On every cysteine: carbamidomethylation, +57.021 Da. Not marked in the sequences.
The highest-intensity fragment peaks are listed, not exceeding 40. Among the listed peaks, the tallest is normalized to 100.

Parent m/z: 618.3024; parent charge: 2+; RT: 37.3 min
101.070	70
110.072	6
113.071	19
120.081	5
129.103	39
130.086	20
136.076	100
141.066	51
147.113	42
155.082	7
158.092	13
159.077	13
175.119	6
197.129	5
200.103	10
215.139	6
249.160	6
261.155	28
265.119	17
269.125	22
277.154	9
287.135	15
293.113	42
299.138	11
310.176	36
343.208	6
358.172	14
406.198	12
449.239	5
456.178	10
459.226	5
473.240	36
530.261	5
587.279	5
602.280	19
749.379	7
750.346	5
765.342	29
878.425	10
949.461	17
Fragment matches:
ion	m/z
imm Y	136.076
imm Q	101.070
b2-H2O+	141.066
internal YE	293.113
y1+	147.113
y1-H2O+	129.103
y3+	473.240
y2+	310.176
y5+	765.342
b3-H2O+	269.125
y1-NH3+	130.086
y4+	602.280
y7+	949.461
internal YE-CO	265.119
b3+	287.135
b4+	358.172
b2+	159.077
internal LYE	406.198
y6+	878.425
internal YEY	456.178
internal QA	200.103
internal LY	277.154
internal LY-CO	249.160
y8-H2O++	530.261
Candidate: GTQALYEYYK
Conf.: 99%
Modifications: none
Elemental formula: C58H82N12O18
Precursor mass error: +2.6 ppm
Cleavages seen: 8 of 9
Measured neutral mass: 1234.590 Da
Residues the ladder does not order: G1-T2

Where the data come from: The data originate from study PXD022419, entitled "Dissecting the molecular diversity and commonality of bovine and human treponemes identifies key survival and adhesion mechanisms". Experimental condition: organism: Treponema pedis; material: cell pellet. The peptides come from proteins digested with trypsin. The experiment used Q Exactive as its mass spectrometer.